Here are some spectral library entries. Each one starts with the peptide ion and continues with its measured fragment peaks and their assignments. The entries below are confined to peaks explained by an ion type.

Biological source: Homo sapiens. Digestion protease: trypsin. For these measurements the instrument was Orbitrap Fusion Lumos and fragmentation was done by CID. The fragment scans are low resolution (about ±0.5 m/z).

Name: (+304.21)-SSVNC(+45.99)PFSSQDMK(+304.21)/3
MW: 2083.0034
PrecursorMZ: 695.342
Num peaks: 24
392.27 52 b1
451.34 999 y1
452.35 159 y1 iso1
456.94 92 y5(2+)
469.90 94 b6(2+)
500.50 159 y6(2+)
543.47 226 b7(2+)
578.36 137 b3
582.34 411 y2
583.36 125 y2 iso1
586.96 218 b8(2+)
621.48 212 b9-H2O(2+)
622.43 265 y8(2+)
630.37 53 b9(2+)
689.66 95 precursor-H2O(3+)
751.76 278 b11(2+)
817.68 331 b12(2+)
825.44 104 y4
841.36 357 b5
842.33 193 b5 iso1
912.44 56 y5
1085.49 192 b7
1172.49 75 b8
1173.54 64 b8 iso1
Probability correct: 99%